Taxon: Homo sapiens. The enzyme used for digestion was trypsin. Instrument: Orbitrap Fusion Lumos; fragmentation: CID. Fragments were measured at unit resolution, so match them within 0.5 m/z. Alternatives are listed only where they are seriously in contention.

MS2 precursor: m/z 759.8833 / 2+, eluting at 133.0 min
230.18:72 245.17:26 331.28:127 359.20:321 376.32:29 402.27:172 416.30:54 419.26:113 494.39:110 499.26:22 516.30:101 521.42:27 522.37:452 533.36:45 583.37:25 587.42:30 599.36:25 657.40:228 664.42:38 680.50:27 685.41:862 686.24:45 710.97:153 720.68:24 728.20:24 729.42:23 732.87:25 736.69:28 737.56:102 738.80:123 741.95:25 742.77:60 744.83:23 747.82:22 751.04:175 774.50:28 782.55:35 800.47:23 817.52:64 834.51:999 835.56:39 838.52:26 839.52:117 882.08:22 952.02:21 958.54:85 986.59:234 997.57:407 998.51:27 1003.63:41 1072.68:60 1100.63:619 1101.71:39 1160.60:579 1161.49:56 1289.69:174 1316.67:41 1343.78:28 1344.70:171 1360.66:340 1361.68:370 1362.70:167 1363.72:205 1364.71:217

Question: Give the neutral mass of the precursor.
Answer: It is 1517.752 Da, since (m/z − 1.00728) × 2 gives that value.

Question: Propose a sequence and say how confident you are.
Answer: [TMT6plex]-EYYPGFNPFR
Assignment confidence: near certain, 99%
Also possible: none found

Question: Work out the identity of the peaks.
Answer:
ion	m/z
y3	419.26
y4	533.36
y5	680.50
y6	737.56
y7	834.51
y8	997.57
y8++	499.26
y9	1160.60
b1	359.20
b2	522.37
b3	685.41
b4	782.55
b5	839.52
b6	986.59
b7	1100.63
b9	1344.70
y3-NH3	402.27
y4-NH3	516.30
y7-NH3	817.52
a1	331.28
a2	494.39
a3	657.40
a6	958.54
a7	1072.68
prec-H2O++	751.04
b3 13C	686.24
y7 13C	835.56
y8 13C	998.51
b7 13C	1101.71
y9 13C	1161.49

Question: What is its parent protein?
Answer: Transmembrane protein 131-like (TMEM131L, A2VDJ0), residues 1570 to 1579.

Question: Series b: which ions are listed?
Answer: b1, b2, b3, b4, b5, b6, b7 and b9.

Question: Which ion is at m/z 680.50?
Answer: m/z 680.50 is assigned as y5, that is, the last 5 residues (FNPFR), charge 1+.

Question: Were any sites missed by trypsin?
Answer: The peptide contains none.